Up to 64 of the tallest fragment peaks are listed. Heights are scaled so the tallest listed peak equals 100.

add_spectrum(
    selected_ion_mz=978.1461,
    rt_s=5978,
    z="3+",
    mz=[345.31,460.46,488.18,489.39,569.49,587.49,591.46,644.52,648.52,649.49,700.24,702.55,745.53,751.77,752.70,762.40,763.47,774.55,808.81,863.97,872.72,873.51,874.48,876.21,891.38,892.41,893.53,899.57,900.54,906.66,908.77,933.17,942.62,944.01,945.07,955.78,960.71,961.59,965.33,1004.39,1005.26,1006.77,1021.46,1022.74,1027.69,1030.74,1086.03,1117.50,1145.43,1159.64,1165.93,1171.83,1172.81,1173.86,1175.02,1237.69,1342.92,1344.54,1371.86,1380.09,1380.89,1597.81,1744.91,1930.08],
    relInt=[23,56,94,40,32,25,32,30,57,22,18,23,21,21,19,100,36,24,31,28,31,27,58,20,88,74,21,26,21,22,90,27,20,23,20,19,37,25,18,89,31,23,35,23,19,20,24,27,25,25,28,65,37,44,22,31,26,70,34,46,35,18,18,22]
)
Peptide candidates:
- IVC[Carbamidomethyl]TLGPASQSQEMLEALLENGMDVAR | 0.99
Molecular formula: C122H206N34O43S3 | Theoretical neutral mass: 2931.4140 Da | Cleavages seen: 16 of 26 | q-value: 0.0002 | Species: Myxococcus xanthus | Order not fixed by the main ion series: I1-L5, P7-S9, S11-E13, M14-L15, D24-V25
Fragment annotation: y7 at 762.40, b17 2+ at 908.77, y9 at 1004.39, y8 at 891.38, b25 2+ at 1344.54, b22 2+ at 1171.83, y6 at 648.52, y4 at 460.46, b26 2+ at 1380.09, y22 2+ at 1173.86, y7 iso1 at 763.47, b19 2+ at 1021.46, b13 at 1371.86, y5 at 591.46, b5-H2O at 569.49, b15 2+ at 808.81, y9 iso1 at 1005.26, b6 at 644.52, b16-H2O 2+ at 863.97, y10 at 1117.50, b9 at 899.57, b5 at 587.49, y21 2+ at 1145.43, b20 2+ at 1086.03, y3 or a3 at 345.31, y6 iso1 at 649.49, y7-NH3 at 745.53, b10 at 1027.69, b16 at 1744.91, b18 2+ at 965.33

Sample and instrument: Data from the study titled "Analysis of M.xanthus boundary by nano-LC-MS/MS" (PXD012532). The sample was taken from Myxococcus xanthus DK 1622. Sample conditions: strain: DK1622; material: colony cells from interaction zone; medium: CTT agar (1.5%); pairing: wild type with wild type (non-boundary); genotype: wild type. The digestion used trypsin. For these measurements the instrument was LTQ Orbitrap Velos and fragmentation was done by CID. Fragment masses are of low resolution, good to about 0.5 m/z.